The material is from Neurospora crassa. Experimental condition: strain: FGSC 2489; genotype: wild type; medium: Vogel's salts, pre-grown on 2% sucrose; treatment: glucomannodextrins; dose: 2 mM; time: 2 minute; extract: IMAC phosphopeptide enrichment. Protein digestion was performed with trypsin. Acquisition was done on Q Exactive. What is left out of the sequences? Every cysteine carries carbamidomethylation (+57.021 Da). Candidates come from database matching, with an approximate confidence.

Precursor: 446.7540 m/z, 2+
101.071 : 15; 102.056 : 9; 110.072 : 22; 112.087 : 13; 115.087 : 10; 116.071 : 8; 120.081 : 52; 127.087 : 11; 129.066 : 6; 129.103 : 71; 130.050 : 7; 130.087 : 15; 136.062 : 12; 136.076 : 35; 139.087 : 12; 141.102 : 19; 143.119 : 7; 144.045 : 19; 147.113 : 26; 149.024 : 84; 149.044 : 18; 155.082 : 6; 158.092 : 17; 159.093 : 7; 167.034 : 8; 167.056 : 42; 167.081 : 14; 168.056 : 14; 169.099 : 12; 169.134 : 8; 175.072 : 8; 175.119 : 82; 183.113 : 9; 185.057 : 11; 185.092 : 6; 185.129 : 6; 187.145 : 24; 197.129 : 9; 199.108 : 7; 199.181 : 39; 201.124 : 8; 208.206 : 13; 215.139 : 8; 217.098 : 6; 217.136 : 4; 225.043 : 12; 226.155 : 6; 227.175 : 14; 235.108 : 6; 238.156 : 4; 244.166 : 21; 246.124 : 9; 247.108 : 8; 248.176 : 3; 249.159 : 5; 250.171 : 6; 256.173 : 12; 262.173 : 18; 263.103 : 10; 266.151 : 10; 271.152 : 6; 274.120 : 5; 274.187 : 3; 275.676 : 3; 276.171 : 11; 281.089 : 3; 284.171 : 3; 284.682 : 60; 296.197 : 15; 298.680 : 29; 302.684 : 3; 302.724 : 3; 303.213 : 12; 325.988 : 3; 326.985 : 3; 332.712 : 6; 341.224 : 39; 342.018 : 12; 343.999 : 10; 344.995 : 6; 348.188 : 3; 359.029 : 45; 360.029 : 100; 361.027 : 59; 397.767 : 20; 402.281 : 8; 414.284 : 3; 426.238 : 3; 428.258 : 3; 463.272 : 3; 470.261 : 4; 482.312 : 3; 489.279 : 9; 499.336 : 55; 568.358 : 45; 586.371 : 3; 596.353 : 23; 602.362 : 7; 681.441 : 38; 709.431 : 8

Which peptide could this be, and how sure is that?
{"ILS[Phospho]PVKR": 0.99}

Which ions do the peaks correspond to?
immonium R-NH3	112.087
y1-NH3	158.092
y1	175.119
a2	199.181
b2	227.175
y4^2	250.171
y5-H3PO4^2	284.682
b3-H3PO4	296.197
y2	303.213
y6-H3PO4^2	341.224
parent-H3PO4^2	397.767
y3	402.281
y4-NH3	482.312
y4	499.336
y5-H3PO4	568.358
y6-H3PO4	681.441

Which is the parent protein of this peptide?
Uncharacterized protein (NCU06065, Q7S4Y5), residues 256 to 262.

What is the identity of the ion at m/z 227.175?
Peak m/z 227.175 -> b2: the first 2 residues (IL), charge 1+.

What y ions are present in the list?
y1, y2, y3 and y4.

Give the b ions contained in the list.
b2.